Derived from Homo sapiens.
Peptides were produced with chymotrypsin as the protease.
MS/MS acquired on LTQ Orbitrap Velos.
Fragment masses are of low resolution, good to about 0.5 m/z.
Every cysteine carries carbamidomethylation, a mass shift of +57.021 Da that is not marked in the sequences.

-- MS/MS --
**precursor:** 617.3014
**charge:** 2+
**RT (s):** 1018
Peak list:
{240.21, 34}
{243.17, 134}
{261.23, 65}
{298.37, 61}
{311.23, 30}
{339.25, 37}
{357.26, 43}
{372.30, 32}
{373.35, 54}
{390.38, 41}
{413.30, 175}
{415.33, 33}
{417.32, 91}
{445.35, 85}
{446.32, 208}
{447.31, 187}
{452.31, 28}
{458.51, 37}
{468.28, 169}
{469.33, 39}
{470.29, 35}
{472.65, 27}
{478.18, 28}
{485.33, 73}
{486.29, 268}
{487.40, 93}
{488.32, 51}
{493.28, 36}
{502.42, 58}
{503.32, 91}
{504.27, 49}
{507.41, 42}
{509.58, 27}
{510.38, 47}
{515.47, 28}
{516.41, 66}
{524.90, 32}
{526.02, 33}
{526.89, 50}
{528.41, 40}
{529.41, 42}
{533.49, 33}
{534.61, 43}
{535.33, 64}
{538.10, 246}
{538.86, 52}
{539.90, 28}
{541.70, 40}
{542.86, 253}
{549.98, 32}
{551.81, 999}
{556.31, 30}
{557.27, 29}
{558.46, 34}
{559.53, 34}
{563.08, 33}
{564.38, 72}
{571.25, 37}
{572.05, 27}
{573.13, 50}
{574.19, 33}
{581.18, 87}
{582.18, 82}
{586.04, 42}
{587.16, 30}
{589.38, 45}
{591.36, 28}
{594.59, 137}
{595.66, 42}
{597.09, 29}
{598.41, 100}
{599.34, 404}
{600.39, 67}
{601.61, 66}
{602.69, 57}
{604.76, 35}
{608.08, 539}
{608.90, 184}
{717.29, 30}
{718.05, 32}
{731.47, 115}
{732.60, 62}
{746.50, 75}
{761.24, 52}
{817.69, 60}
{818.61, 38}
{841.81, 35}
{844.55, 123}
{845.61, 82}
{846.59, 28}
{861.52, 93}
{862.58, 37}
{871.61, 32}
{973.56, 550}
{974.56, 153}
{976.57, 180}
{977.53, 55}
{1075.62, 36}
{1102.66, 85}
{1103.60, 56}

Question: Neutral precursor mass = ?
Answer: From (m/z − 1.00728) × 2 we get 1232.588 Da.

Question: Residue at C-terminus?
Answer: L/I = leucine or isoleucine.

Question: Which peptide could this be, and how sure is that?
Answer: ASVDDSRLEEL, probability 0.99

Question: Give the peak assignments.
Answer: 240.21: b3-H2O | 261.23: y2 | 372.30: y3-H2O | 373.35: b4 | 390.38: y3 | 485.33: y4-H2O | 486.29: y4-NH3 | 487.40: y4-NH3 13C | 503.32: y4 | 551.81: b10(2+) | 608.08: parent-H2O(2+) | 731.47: b7 | 732.60: b7 13C | 746.50: y6 | 844.55: b8 | 845.61: b8 13C | 861.52: y7 | 862.58: y7 13C | 973.56: b9 | 974.56: b9 13C | 976.57: y8 | 977.53: y8 13C | 1075.62: y9 | 1102.66: b10 | 1103.60: b10 13C

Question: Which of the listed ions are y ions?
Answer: y2, y3, y4, y6, y7, y8 and y9.

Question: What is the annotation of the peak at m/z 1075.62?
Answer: The ion at m/z 1075.62 is y9, corresponding to the last 9 residues (VDDSRLEEL), charge 1+.

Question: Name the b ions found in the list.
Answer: b4, b7, b8, b9 and b10.

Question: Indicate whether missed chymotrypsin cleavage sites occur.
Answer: Cleavage did not occur after L8; the total is 1.